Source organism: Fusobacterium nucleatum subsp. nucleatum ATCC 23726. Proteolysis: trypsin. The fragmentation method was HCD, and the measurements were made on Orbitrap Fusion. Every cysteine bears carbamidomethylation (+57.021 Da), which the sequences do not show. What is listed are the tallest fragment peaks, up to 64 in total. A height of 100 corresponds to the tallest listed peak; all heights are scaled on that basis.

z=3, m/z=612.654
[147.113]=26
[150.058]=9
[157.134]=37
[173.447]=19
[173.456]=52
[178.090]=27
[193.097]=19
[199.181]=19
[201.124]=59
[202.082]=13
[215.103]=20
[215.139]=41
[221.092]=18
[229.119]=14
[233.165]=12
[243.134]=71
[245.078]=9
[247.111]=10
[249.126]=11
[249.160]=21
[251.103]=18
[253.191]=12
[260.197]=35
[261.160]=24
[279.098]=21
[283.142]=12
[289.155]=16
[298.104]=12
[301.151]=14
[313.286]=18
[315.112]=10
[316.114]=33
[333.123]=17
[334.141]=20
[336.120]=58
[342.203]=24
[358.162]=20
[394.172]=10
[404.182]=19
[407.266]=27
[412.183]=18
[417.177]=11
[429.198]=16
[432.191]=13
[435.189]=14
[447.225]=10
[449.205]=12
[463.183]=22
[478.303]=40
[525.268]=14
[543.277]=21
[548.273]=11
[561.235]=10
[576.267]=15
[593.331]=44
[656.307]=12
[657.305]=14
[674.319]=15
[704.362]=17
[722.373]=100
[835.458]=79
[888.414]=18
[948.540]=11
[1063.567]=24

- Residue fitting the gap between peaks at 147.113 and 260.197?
  gap=113.084; residue=leucine or isoleucine (L/I); residue mass=113.084

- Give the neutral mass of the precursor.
  The value is 1834.940 Da, the product of (m/z − 1.00728) and 3.

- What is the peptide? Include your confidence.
  IEVNSMVDIIEDAFLK
Match probability: 0.99

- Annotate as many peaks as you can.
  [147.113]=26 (y1)
[150.058]=9 (unknown)
[157.134]=37 (unknown)
[173.447]=19 (unknown)
[173.456]=52 (unknown)
[178.090]=27 (unknown)
[193.097]=19 (unknown)
[199.181]=19 (unknown)
[201.124]=59 (internal-EV-CO)
[202.082]=13 (internal-NS)
[215.103]=20 (internal-VD)
[215.139]=41 (a2)
[221.092]=18 (unknown)
[229.119]=14 (internal-EV)
[233.165]=12 (internal-FL-CO)
[243.134]=71 (b2)
[245.078]=9 (internal-ED)
[247.111]=10 (unknown)
[249.126]=11 (unknown)
[249.160]=21 (unknown)
[251.103]=18 (unknown)
[253.191]=12 (unknown)
[260.197]=35 (y2)
[261.160]=24 (internal-FL)
[279.098]=21 (unknown)
[283.142]=12 (internal-VNS-H2O)
[289.155]=16 (unknown)
[298.104]=12 (internal-EDA-H2O)
[301.151]=14 (internal-VNS)
[313.286]=18 (unknown)
[315.112]=10 (internal-NSM-H2O)
[316.114]=33 (internal-EDA)
[333.123]=17 (internal-NSM)
[334.141]=20 (internal-DAF)
[336.120]=58 (unknown)
[342.203]=24 (b3)
[358.162]=20 (internal-IED)
[394.172]=10 (unknown)
[404.182]=19 (unknown)
[407.266]=27 (y3)
[412.183]=18 (unknown)
[417.177]=11 (unknown)
[429.198]=16 (internal-IEDA)
[432.191]=13 (internal-VNSM)
[435.189]=14 (unknown)
[447.225]=10 (internal-DAFL)
[449.205]=12 (unknown)
[463.183]=22 (internal-EDAF)
[478.303]=40 (y4)
[525.268]=14 (b5-H2O)
[543.277]=21 (b5)
[548.273]=11 (unknown)
[561.235]=10 (unknown)
[576.267]=15 (unknown)
[593.331]=44 (y5)
[656.307]=12 (b6-H2O)
[657.305]=14 (unknown)
[674.319]=15 (b6)
[704.362]=17 (y6-H2O)
[722.373]=100 (y6)
[835.458]=79 (y7)
[888.414]=18 (b8)
[948.540]=11 (y8)
[1063.567]=24 (y9)

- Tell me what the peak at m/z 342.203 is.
  m/z 342.203 represents b3, namely the first 3 residues (IEV), charge 1+.

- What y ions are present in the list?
  y1, y2, y3, y4, y5, y6, y7, y8 and y9.

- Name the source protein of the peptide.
  Na/Pi-cotransporter II-like protein (HMPREF0397_2110, D5RFX5), residues 344 to 359.